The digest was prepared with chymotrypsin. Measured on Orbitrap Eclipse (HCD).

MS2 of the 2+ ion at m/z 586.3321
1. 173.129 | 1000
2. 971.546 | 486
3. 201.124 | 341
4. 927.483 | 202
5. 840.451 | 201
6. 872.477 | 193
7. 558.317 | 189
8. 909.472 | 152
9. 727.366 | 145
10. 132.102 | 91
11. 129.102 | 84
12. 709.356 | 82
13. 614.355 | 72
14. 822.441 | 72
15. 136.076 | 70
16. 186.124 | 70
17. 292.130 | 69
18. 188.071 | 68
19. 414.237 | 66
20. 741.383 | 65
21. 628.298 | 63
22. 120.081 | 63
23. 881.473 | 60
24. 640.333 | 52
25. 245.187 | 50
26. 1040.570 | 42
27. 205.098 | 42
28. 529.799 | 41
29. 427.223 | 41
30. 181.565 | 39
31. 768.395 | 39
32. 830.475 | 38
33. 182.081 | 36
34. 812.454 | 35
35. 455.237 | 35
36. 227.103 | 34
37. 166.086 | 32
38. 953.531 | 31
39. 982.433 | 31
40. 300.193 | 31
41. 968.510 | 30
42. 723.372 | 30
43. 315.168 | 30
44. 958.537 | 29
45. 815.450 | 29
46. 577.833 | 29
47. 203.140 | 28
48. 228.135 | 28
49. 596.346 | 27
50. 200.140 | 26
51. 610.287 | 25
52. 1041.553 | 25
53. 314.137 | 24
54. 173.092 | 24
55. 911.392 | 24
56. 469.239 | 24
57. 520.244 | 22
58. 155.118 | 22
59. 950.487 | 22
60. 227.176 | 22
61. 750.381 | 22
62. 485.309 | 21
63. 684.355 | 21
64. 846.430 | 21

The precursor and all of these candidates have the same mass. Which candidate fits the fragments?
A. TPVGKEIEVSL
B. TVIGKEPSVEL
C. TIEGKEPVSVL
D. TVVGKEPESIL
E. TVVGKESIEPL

Answer: D

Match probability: 99%
Interpreted peaks:
  132.102 y1
  173.129 a2
  186.124 internal-GK
  201.124 b2
  227.103 internal-EP
  227.176 y2-18
  245.187 y2
  300.193 b3
  314.137 internal-PES
  315.168 internal-GKE
  414.237 internal-VGKE
  427.223 internal-PESI
  455.237 b9-18^2
  485.309 b5
  558.317 y5
  596.346 b6-18
  614.355 b6
  812.454 a8
  815.450 y7
  822.441 b8-18
  840.451 b8
  872.477 y8
  909.472 b9-18
  927.483 b9
  953.531 y9-18
  971.546 y9
  1040.570 b10